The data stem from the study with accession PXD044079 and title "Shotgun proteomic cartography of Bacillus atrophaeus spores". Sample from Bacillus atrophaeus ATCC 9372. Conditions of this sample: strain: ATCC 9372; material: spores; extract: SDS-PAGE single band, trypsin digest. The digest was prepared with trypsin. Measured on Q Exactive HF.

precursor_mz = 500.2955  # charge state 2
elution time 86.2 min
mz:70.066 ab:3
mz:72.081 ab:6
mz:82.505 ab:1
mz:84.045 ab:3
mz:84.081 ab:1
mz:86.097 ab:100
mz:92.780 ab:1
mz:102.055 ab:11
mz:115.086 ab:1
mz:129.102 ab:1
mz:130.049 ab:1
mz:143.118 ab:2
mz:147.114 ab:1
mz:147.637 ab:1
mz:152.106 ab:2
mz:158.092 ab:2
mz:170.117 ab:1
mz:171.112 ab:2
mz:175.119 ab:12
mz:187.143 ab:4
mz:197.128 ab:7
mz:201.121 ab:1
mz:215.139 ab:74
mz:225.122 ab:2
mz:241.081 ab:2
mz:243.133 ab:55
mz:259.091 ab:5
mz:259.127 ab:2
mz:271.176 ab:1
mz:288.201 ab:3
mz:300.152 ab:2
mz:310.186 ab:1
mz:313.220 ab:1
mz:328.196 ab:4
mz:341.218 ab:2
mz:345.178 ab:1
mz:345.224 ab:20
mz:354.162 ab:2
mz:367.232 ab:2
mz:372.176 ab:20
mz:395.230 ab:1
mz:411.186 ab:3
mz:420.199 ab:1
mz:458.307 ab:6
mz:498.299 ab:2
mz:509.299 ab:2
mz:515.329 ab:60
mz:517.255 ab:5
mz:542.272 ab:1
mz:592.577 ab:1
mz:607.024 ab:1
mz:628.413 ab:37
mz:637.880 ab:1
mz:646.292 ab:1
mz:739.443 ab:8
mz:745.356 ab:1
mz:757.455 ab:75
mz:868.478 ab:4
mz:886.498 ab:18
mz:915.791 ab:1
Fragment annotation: 175.12 -> y1 +R | 288.20 -> y2 +L | 345.22 -> y3 +G | 458.31 -> y4 +L | 515.33 -> y5 +G | 628.41 -> y6 +L | 757.46 -> y7 +E | 886.50 -> y8 +E | 243.13 -> b2 +LE | 372.18 -> b3 +E | 158.09 -> y1-NH3 | 271.18 -> y2-NH3 | 328.20 -> y3-NH3 | 498.30 -> y5-NH3 | 739.44 -> y7-H2O | 225.12 -> b2-H2O | 354.16 -> b3-H2O | 215.14 -> a2 | 143.12 -> LG-CO internal | 171.11 -> LG internal | 241.08 -> EE-H2O internal | 259.09 -> EE internal | 341.22 -> LGLG internal | 84.05 -> imm E-H2O | 86.10 -> imm L/I | 102.06 -> imm E
Match: LEELGLGLR (prob. 0.99)
Theoretical neutral mass: 998.5760 Da; Error: +0.4 ppm; Bond coverage: 8 of 8; Source protein: DNA-directed RNA polymerase subunit alpha (rpoA, A0ABM5M3N7)